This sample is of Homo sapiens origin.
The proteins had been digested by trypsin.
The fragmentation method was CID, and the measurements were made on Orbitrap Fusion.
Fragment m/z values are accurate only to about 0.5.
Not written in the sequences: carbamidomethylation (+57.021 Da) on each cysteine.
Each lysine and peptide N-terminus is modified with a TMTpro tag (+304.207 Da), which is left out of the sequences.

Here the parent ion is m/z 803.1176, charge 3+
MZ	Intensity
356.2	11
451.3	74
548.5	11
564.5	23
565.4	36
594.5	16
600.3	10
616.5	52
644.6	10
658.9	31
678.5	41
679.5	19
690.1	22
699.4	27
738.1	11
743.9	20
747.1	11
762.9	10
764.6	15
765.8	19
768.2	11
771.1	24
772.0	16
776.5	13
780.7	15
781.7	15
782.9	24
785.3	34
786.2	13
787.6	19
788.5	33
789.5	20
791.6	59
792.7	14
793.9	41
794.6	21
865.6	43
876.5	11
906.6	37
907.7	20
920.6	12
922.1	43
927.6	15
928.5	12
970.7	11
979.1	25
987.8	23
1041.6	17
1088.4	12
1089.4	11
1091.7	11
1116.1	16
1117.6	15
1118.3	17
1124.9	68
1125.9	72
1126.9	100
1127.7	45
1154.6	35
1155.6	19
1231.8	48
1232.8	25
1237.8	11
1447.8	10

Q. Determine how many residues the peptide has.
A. Its length is 15 residues.

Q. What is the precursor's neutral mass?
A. Taking the proton mass 1.00728 off the m/z and then multiplying by 3 gives 2406.331 Da.

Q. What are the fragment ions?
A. 451.3: y(1), 548.5: y(2)-NH3, 565.4: y(2), 594.5: b(7)^2, 658.9: b(8)^2 or y(14)^3, 678.5: y(3), 679.5: y(3) isotope, 743.9: b(10)^2, 788.5: y(4)-H2O, 865.6: b(12)^2, 922.1: b(13)^2, 927.6: b(5)-H2O, 987.8: y(14)^2, 1041.6: b(6)-NH3, 1091.7: y(7)

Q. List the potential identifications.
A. EQLNRIEEGLDQINK
P(correct): 98%

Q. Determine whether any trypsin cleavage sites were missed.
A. 1, C-terminal to R5.

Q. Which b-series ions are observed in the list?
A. b7, b10, b12 and b13.